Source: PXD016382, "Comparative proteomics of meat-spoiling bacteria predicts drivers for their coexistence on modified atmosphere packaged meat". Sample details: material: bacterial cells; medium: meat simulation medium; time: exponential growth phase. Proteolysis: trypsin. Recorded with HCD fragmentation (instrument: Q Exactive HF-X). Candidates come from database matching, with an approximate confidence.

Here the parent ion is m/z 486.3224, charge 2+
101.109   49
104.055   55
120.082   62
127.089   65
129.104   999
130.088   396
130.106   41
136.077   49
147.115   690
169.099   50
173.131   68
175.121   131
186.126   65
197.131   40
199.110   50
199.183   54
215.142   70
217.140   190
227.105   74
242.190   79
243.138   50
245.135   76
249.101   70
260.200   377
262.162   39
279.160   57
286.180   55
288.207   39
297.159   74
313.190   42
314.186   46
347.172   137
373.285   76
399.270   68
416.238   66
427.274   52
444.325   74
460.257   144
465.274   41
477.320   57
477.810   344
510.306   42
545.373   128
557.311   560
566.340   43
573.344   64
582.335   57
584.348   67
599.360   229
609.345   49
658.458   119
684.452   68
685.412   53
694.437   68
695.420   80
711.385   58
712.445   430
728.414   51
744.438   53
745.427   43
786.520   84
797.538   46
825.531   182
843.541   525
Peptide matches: {"KGQLTALLK": "99%"}
Modified residues: none
Intensity explained: 68%
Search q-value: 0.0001
Order taken from the database: none
Ion assignments: 147.12 = y1+, 260.20 = y2+, 373.29 = y3+, 444.33 = y4+, 545.37 = y5+, 658.46 = y6+, 786.52 = y7+, 843.54 = y8+, 186.13 = b2+, 314.19 = b3+, 427.27 = b4+, 599.36 = b6+, 712.45 = b7+, 825.53 = b8+, 129.10 = y1-H2O+, 130.09 = y1-NH3+, 242.19 = y2-H2O+, 169.10 = b2-NH3+, 297.16 = b3-NH3+, 510.31 = b5-H2O+, 582.34 = b6-NH3+, 694.44 = b7-H2O+, 695.42 = b7-NH3+, 101.11 = a1+, 684.45 = a7+, 797.54 = a8+, 477.32 = precursor-H2O++, 477.81 = precursor-NH3++, 197.13 = int(LT-H2O), 215.14 = int(LT), 286.18 = int(LTA), 130.11 = y1-H2O+ isotope